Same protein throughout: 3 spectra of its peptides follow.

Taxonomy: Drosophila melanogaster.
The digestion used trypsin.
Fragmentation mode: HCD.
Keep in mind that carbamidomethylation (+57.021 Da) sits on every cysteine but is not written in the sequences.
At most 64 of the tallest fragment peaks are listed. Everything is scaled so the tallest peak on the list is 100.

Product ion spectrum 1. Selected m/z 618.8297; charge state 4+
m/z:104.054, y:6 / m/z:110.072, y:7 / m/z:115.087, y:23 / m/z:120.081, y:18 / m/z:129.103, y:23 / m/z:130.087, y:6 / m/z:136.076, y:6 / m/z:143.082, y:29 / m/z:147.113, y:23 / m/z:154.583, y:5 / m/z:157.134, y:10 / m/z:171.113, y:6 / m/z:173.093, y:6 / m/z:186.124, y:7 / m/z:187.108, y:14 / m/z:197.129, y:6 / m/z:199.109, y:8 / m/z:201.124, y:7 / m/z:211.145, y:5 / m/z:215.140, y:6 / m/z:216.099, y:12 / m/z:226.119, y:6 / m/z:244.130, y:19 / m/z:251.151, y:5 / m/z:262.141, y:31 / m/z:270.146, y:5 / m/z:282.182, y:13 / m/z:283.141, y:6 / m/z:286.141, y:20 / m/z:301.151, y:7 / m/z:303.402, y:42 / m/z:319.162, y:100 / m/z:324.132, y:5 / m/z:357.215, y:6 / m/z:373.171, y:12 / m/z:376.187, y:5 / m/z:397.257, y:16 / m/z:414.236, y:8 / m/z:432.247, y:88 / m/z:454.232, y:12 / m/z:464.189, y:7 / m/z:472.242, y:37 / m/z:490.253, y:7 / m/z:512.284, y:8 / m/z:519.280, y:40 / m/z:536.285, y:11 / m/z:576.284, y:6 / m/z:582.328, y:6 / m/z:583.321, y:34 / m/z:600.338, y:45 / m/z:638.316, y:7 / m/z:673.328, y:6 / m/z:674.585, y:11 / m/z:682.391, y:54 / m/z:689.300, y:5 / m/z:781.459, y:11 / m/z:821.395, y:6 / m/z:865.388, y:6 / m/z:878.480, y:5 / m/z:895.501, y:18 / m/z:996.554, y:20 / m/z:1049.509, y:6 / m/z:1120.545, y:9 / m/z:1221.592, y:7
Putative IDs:
1. AATPNDHPLFIDALTNVVADHLK 0.99
Annotation: [(147.113, "y1"), (397.257, "y3"), (512.284, "y4"), (583.321, "y5"), (682.391, "y6"), (781.459, "y7"), (895.501, "y8"), (996.554, "y9"), (143.082, "b2"), (244.130, "b3"), (129.103, "y1-H2O"), (130.087, "y1-NH3"), (878.480, "y8-NH3"), (582.328, "y11-NH3++"), (226.119, "b3-H2O"), (689.300, "b7-H2O"), (673.328, "b13-H2O++"), (115.087, "a2"), (270.146, "internal ATP"), (286.141, "internal VAD"), (324.132, "internal ADH"), (376.187, "internal FID"), (414.236, "internal TNVV"), (464.189, "internal PNDH"), (110.072, "Imm-H"), (120.081, "Imm-F")]

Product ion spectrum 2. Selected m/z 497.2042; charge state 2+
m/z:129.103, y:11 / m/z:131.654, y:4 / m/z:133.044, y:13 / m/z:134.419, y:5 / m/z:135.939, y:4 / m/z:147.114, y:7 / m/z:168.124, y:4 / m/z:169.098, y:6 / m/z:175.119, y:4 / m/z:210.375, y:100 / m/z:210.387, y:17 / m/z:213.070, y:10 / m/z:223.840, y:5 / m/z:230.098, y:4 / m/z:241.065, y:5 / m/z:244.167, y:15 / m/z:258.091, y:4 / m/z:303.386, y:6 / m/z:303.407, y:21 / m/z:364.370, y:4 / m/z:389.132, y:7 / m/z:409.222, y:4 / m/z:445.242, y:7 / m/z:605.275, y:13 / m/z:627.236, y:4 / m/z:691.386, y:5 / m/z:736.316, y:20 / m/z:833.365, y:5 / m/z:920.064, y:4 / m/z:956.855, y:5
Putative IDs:
1. CPMCSNPK 0.99
Annotation: [(147.114, "y1"), (244.167, "y2"), (445.242, "y4"), (605.275, "y5"), (736.316, "y6"), (833.365, "y7"), (258.091, "b2"), (389.132, "b3"), (129.103, "y1-H2O"), (133.044, "a1"), (230.098, "a2")]

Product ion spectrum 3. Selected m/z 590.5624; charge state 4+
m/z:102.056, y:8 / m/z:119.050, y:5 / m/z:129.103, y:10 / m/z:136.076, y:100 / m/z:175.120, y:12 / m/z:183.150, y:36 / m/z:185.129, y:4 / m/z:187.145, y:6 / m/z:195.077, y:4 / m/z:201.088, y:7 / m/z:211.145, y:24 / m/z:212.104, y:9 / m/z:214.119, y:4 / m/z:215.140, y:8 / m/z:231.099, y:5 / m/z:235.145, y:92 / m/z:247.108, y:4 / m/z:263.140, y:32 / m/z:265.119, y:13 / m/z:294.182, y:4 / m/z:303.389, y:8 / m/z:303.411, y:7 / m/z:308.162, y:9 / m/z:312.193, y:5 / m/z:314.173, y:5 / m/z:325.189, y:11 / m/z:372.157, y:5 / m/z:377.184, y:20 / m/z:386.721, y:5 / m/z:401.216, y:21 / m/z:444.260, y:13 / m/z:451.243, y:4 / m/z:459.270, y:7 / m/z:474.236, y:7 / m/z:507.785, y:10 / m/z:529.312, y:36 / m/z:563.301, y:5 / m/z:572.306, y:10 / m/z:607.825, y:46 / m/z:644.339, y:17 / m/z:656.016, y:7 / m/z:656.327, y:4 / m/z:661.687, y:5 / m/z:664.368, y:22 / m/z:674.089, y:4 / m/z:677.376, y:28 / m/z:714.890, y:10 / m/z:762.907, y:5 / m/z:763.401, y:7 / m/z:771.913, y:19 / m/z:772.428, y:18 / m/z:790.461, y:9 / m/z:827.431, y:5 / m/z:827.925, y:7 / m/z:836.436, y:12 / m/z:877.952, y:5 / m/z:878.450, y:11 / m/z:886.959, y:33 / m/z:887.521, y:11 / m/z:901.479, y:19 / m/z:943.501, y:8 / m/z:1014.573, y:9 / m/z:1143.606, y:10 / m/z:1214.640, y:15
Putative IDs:
1. YVNPLTENTLAEIEKDKPER 0.99
Annotation: [(175.120, "y1"), (401.216, "y3"), (529.312, "y4"), (644.339, "y5"), (772.428, "y6"), (386.721, "y6++"), (901.479, "y7"), (451.243, "y7++"), (507.785, "y8++"), (1143.606, "y9"), (572.306, "y9++"), (1214.640, "y10"), (607.825, "y10++"), (664.368, "y11++"), (714.890, "y12++"), (771.913, "y13++"), (836.436, "y14++"), (886.959, "y15++"), (943.501, "y16++"), (661.687, "y17+++"), (263.140, "b2"), (377.184, "b3"), (474.236, "b4"), (563.301, "y9-H2O++"), (762.907, "y13-H2O++"), (763.401, "y13-NH3++"), (827.431, "y14-H2O++"), (827.925, "y14-NH3++"), (877.952, "y15-H2O++"), (878.450, "y15-NH3++"), (235.145, "a2"), (183.150, "internal PL-CO"), (185.129, "internal LA"), (187.145, "internal LT-CO"), (201.088, "internal AE"), (211.145, "internal PL"), (212.104, "internal NP"), (214.119, "internal VN"), (215.140, "internal LT"), (231.099, "internal TE"), (294.182, "internal PLT-H2O"), (312.193, "internal PLT"), (314.173, "internal LAE"), (325.189, "internal NPL"), (656.327, "internal PLTENT"), (102.056, "Imm-E"), (136.076, "Imm-Y")]

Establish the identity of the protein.
Ferrochelatase, mitochondrial (FeCh, Q9V9S8).

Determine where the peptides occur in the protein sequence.
YVNPLTENTLAEIEKDKPER (125-144), AATPNDHPLFIDALTNVVADHLK (328-350), CPMCSNPK (363-370).

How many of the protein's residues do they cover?
The coverage comes to 51 of 384 residues, or 13%.